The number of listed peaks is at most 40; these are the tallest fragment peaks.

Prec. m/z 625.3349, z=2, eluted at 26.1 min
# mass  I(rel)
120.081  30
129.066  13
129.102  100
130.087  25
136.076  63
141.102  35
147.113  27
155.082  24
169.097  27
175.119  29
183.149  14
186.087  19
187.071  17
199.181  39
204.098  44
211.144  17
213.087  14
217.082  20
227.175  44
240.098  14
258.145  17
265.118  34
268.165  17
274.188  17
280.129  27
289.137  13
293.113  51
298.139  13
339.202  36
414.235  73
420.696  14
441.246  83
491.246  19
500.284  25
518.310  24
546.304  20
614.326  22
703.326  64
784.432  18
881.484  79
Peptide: EAPAPGINPEVR (0.90)
Formula: C54H88N16O18
Error: +7.2 ppm
Share of listed intensity explained: 29%
Bond coverage: 7 of 11
Source protein: Methylcrotonoyl-CoA carboxylase subunit alpha, mitochondrial (Mccc1, Q99MR8)
Organism: Mus musculus
Cleavage: one end was not made by the enzyme
Stretches of unproven order: E1-P3, G6-I7, P9-E10
Fragment assignments:
ion	m/z
y8 2+	441.246
y8	881.484
int APGI	339.202
y1	175.119
b3-H2O	280.129
y4	500.284
y5	614.326
y7	784.432
int PGI	268.165
y2	274.188
b3	298.139

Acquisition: organism=Mus musculus. Experimental condition: material: kidney mitochondrial membranes; genotype: wild type; health: healthy; time: age 4-5 weeks. Digestion of the proteins employed trypsin. Spectra were acquired by HCD fragmentation; the instrument was Q Exactive HF.